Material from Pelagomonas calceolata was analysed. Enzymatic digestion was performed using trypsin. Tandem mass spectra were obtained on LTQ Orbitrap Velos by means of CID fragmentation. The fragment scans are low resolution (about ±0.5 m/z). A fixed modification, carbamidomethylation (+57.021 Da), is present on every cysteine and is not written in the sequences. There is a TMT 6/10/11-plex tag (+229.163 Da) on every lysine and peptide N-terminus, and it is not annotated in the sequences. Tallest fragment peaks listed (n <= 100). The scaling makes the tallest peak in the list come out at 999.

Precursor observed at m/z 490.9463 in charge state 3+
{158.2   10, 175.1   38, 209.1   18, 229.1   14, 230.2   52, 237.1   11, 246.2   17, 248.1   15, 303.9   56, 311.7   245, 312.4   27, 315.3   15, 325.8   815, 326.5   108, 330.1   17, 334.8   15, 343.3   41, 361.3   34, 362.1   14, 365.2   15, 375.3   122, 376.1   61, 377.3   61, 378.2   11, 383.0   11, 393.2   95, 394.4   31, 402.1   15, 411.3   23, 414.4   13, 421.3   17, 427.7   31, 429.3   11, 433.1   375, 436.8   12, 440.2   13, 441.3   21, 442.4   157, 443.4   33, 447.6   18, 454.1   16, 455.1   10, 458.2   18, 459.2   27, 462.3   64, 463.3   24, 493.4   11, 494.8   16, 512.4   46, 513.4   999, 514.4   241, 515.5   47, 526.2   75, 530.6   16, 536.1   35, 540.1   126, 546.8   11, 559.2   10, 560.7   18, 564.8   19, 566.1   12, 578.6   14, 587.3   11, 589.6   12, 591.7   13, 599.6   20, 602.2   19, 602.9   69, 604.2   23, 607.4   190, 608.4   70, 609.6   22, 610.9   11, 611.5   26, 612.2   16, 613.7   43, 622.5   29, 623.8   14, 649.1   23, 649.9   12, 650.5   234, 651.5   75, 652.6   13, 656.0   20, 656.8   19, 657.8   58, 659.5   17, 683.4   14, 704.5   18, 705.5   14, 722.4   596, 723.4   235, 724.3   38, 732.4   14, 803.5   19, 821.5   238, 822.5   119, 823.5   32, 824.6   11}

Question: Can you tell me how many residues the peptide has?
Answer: It has 11 residues.

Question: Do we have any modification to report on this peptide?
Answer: No.

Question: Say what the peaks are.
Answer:
175.1  y1
325.8  b4^2+
343.3  b1
375.3  b5^2+ or y3-H2O
393.2  y3
411.3  y7^2+
433.1  b6^2+
442.4  b2
443.4  b2 iso1
513.4  b3
514.4  b3 iso1
540.1  b8^2+
607.4  y5
608.4  y5 iso1
622.5  a4
649.1  b10^2+
650.5  b4
651.5  b4 iso1
722.4  y6
723.4  y6 iso1
821.5  y7
822.5  y7 iso1

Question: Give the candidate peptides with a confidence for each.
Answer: IVAHVDDVFAR (confidence 99%)

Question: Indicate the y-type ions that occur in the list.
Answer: y1, y3, y5, y6 and y7.

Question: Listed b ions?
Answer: b1, b2, b3, b4, b6, b8 and b10.